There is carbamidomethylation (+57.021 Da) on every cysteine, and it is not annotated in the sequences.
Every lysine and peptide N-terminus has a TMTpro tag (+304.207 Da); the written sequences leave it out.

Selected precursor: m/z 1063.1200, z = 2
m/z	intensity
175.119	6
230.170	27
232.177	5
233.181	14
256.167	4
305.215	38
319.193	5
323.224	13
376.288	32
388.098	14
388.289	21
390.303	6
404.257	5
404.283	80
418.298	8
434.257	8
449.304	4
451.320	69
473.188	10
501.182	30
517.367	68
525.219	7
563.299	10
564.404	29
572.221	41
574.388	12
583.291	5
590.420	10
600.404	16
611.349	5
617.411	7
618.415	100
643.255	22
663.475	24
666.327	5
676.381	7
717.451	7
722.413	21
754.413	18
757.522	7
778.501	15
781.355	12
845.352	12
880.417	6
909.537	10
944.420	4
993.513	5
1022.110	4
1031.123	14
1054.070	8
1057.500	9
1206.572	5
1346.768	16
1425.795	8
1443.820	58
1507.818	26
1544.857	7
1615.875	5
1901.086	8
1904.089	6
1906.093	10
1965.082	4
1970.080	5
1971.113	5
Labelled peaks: 451.320 = y1, 564.404 = y2, 663.475 = y3, 778.501 = y4, 909.537 = y5, 1507.818 = y11, 754.413 = y11^2+, 404.283 = b1, 517.367 = b2, 618.415 = b3, 1346.768 = y10-64, 1443.820 = y11-64, 722.413 = y11-64^2+, 600.404 = b3-18, 376.288 = a1, 590.420 = a3, 1031.123 = parent-64^2+, 305.215 = intact tag
Assignment: VLTPPM[Oxidation]GTVMDVLK
Conf.: 95%
Modified residues: oxidation on M6
Chemical formula: C83[13C]14H167N17[15N]4O26S2
Theoretical neutral mass: 2124.2184 Da
Precursor error: +3.3 ppm
Matched intensity: 60%
Backbone bonds with an ion: 8 of 13
Observed mass: 2124.225 Da

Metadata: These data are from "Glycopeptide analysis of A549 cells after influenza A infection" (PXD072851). Host proteins cross-linked to influenza A haemagglutinin were knocked down by siRNA in A549 cells, and the effect on the host proteome and on haemagglutinin glycosylation after infection was measured. Full proteome and glycopeptide-enriched samples were TMT-labelled, pooled and pre-fractionated before LC-MS/MS; these runs are full-proteome fractions of one TMT set. Sample details: organism: Homo sapiens; influenza A virus; strain: A549; material: cells; fraction: F13. Proteins were cut into peptides with trypsin. Ions fragmented via HCD.